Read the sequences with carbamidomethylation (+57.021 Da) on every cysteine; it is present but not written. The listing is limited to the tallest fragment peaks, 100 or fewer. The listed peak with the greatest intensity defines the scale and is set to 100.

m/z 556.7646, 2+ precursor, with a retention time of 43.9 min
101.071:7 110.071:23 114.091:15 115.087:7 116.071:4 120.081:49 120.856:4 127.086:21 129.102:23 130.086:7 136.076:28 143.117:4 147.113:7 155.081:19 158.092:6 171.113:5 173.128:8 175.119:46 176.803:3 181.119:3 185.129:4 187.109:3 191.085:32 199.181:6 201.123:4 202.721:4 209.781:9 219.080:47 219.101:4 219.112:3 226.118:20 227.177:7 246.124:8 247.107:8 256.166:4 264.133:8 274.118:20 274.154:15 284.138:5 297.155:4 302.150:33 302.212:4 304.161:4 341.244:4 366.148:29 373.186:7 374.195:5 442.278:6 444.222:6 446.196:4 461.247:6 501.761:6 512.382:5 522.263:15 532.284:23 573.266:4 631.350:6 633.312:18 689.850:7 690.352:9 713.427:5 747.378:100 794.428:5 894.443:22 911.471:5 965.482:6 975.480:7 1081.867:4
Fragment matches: y1 175.12, y2 304.16, y4 522.26, y6 747.38, y6++ 374.20, y7 894.44, y8 965.48, b2 219.08, b3 366.15, y1-NH3 158.09, b2-CH4SO 155.08, b3-CH4SO 302.15, a2 191.09, internal-AF 219.11, internal-PQ 226.12, internal-FPQ 373.19, internal-AFPQ 444.22, internal-PQFAE 573.27, immonium Q 101.07, immonium F 120.08
Candidates:
1. M[+15.9949]AFPQFAER [0.99]
Molecular formula: C50H73N13O14S | Calculated monoisotopic mass: 1111.5121 Da | Precursor mass error: +2.3 ppm | Matched intensity: 53% | Backbone bonds with an ion: 6 of 8 | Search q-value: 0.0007 | Protein: ubiquitinyl hydrolase 1 (PTTT1_LOCUS21965, A0A8J9S6J5) | Protein positions: 195-203 | Precursor neutral mass: 1111.515 Da

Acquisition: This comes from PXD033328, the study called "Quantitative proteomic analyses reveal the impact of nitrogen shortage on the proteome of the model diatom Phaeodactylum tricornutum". The sample originates from Phaeodactylum tricornutum. Recorded for this sample: strain: Pt1 CCMP2561; material: cells; time: 7 days. The proteins were cleaved with trypsin. For these measurements the instrument was Q Exactive HF and fragmentation was done by HCD.